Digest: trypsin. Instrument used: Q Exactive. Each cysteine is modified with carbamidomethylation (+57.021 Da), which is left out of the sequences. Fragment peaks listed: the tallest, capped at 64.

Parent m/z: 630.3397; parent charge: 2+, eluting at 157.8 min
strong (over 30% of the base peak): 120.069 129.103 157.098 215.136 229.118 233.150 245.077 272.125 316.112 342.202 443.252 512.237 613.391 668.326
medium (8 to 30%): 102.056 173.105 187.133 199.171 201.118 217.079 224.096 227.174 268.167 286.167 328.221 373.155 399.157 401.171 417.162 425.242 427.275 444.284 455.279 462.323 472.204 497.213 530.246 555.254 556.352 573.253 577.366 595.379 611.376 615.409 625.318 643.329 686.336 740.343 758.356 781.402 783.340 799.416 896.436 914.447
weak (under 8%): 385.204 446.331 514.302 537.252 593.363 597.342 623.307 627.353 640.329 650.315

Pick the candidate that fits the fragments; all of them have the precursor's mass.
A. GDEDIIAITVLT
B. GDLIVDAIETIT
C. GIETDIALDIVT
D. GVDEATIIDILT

The answer is D, GVDEATIIDILT. b and y ions matched: 1 for A, 1 for B, 0 for C and 9 for D.

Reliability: near certain
Peaks accounted for:
102.06 → y1-H2O
129.10 → a2
157.10 → b2
233.15 → y2
272.13 → b3
316.11 → internal DEA
328.22 → y3-H2O
342.20 → internal IID
401.17 → b4
417.16 → internal DEAT
443.25 → y4-H2O
472.20 → b5
573.25 → b6
668.33 → b7-H2O
686.34 → b7
799.42 → b8
896.44 → b9-H2O
914.45 → b9